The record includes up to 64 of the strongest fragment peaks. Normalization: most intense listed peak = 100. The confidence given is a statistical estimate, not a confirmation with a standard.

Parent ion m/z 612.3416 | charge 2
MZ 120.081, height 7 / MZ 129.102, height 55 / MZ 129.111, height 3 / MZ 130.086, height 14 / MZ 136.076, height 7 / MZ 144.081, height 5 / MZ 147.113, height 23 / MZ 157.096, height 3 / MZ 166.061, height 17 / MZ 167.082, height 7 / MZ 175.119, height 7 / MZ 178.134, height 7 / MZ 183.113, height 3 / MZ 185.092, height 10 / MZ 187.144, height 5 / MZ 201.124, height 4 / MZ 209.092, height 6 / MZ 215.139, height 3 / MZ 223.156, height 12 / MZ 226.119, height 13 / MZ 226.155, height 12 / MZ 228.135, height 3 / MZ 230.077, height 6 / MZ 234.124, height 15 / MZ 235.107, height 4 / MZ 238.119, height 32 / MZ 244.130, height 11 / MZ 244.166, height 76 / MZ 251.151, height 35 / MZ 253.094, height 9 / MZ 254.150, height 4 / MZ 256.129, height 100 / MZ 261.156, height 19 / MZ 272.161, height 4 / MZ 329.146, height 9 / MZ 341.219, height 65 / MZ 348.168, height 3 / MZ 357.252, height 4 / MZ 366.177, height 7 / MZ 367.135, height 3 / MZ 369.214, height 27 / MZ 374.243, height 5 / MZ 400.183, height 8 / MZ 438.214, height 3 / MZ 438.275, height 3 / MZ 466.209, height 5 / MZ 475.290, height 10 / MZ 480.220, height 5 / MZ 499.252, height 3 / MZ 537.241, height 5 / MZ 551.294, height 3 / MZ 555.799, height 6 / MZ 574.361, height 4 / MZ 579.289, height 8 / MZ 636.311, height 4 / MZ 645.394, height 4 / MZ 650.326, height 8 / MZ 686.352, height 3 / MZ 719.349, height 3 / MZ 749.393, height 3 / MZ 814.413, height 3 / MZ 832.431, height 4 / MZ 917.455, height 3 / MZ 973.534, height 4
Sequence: LHDNVAVTLNK (confident, 99%)
Modifications: none
Elemental formula: C53H90N16O17
Calculated monoisotopic mass: 1222.6670 Da
Species: Treponema denticola
Neutral mass: 1222.669 Da
Residues the ladder does not order: none
Explained peaks:
MZ 120.081, height 7, ion n/a / MZ 129.102, height 55, ion y1-H2O+ / MZ 129.111, height 3, ion n/a / MZ 130.086, height 14, ion y1-NH3+ / MZ 136.076, height 7, ion n/a / MZ 144.081, height 5, ion n/a / MZ 147.113, height 23, ion y1+ / MZ 157.096, height 3, ion n/a / MZ 166.061, height 17, ion n/a / MZ 167.082, height 7, ion n/a / MZ 175.119, height 7, ion n/a / MZ 178.134, height 7, ion n/a / MZ 183.113, height 3, ion n/a / MZ 185.092, height 10, ion n/a / MZ 187.144, height 5, ion n/a / MZ 201.124, height 4, ion n/a / MZ 209.092, height 6, ion n/a / MZ 215.139, height 3, ion n/a / MZ 223.156, height 12, ion a2+ / MZ 226.119, height 13, ion n/a / MZ 226.155, height 12, ion n/a / MZ 228.135, height 3, ion n/a / MZ 230.077, height 6, ion n/a / MZ 234.124, height 15, ion n/a / MZ 235.107, height 4, ion n/a / MZ 238.119, height 32, ion n/a / MZ 244.130, height 11, ion y2-NH3+ / MZ 244.166, height 76, ion n/a / MZ 251.151, height 35, ion b2+ / MZ 253.094, height 9, ion n/a / MZ 254.150, height 4, ion int(AVT-H2O) / MZ 256.129, height 100, ion n/a / MZ 261.156, height 19, ion y2+ / MZ 272.161, height 4, ion int(AVT) / MZ 329.146, height 9, ion int(DNV) / MZ 341.219, height 65, ion n/a / MZ 348.168, height 3, ion b3-H2O+ / MZ 357.252, height 4, ion n/a / MZ 366.177, height 7, ion b3+ / MZ 367.135, height 3, ion int(HDN) / MZ 369.214, height 27, ion n/a / MZ 374.243, height 5, ion y3+ / MZ 400.183, height 8, ion int(DNVA) / MZ 438.214, height 3, ion n/a / MZ 438.275, height 3, ion n/a / MZ 466.209, height 5, ion n/a / MZ 475.290, height 10, ion y4+ / MZ 480.220, height 5, ion b4+ / MZ 499.252, height 3, ion n/a / MZ 537.241, height 5, ion n/a / MZ 551.294, height 3, ion a5+ / MZ 555.799, height 6, ion y10++ / MZ 574.361, height 4, ion y5+ / MZ 579.289, height 8, ion b5+ / MZ 636.311, height 4, ion n/a / MZ 645.394, height 4, ion y6+ / MZ 650.326, height 8, ion b6+ / MZ 686.352, height 3, ion n/a / MZ 719.349, height 3, ion n/a / MZ 749.393, height 3, ion b7+ / MZ 814.413, height 3, ion n/a / MZ 832.431, height 4, ion b8-H2O+ / MZ 917.455, height 3, ion n/a / MZ 973.534, height 4, ion y9+

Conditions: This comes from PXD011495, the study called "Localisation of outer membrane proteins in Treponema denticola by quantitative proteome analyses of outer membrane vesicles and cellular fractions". The sample was sourced from Treponema denticola ATCC 35405. Experimental condition: strain: ATCC 35405. The enzyme used for digestion was trypsin. Instrument used: Q Exactive. Fragmentation used: HCD.